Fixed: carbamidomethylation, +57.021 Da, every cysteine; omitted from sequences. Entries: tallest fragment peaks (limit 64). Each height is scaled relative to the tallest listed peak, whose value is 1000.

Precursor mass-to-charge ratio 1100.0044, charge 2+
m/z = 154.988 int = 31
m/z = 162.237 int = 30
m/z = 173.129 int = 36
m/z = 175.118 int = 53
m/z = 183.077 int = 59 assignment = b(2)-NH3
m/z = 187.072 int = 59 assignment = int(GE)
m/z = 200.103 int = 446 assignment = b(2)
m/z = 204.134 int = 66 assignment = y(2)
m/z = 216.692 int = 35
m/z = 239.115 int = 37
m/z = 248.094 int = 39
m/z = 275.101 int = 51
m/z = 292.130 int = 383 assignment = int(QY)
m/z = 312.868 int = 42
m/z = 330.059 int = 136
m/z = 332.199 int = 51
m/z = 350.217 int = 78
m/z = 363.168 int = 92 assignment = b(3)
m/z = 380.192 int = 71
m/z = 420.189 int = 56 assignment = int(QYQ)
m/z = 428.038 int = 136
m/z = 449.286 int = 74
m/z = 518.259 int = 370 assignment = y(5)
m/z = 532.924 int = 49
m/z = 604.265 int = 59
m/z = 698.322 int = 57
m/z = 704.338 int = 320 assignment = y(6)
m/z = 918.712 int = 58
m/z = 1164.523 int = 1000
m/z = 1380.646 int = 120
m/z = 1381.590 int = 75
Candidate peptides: {"AQYQQSITDPDTFWGEQGK": "strong, 90%"}
Chemical formula: C97H139N25O34
Precursor error: +1.2 ppm
Bond coverage: 5 of 18
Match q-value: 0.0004
Precursor neutral mass: 2197.994 Da

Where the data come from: Proteolytic enzyme: trypsin.